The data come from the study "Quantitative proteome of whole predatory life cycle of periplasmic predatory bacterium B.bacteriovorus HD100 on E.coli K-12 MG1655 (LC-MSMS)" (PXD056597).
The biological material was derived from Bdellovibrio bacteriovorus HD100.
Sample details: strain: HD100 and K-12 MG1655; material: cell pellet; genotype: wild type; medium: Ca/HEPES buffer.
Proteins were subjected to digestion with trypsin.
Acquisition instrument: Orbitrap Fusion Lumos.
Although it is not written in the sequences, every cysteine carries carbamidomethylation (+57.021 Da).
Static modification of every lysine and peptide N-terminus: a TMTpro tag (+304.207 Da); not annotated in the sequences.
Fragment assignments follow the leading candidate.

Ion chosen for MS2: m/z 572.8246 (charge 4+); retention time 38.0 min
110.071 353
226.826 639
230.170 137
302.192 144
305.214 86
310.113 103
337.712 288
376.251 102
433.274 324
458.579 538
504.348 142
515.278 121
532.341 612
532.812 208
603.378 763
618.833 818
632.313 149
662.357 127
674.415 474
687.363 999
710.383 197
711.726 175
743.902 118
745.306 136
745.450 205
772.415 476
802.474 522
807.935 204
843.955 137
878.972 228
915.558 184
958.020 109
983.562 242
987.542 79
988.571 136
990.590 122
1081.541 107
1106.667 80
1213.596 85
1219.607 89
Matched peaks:
| m/z | ion |
|---|---|
| 632.313 | y5 |
| 532.812 | y6²⁺ |
| 618.833 | y8²⁺ |
| 687.363 | y9²⁺ |
| 458.579 | y9³⁺ |
| 743.902 | y10²⁺ |
| 772.415 | y11²⁺ |
| 515.278 | y11³⁺ |
| 807.935 | y12²⁺ |
| 878.972 | y14²⁺ |
| 376.251 | b1 |
| 433.274 | b2 |
| 532.341 | b3 |
| 603.378 | b4 |
| 674.415 | b5 |
| 745.450 | b6 |
| 802.474 | b7 |
| 915.558 | b8 |
| 504.348 | a3 |
| 310.113 | internal HGD |
| 110.071 | Imm-H |
| 305.214 | cleaved tag |
Putative peptide: AGVAAAGIHGDKSQNQR
Estimated probability: 99%
Modified residues: only the fixed ones
Monoisotopic mass: 2287.2642 Da
Precursor error: +2.2 ppm
Explained intensity: 72%
Backbone bonds with an ion: 11 of 16
Protein match: DEAD-box ATP-dependent RNA helicase RhpA (rhlE, Q6MR64)
Protein positions: 270-286
Taxon: Bdellovibrio bacteriovorus
Measured neutral mass: 2287.269 Da
Order taken from the database: G10-D11, S13-R17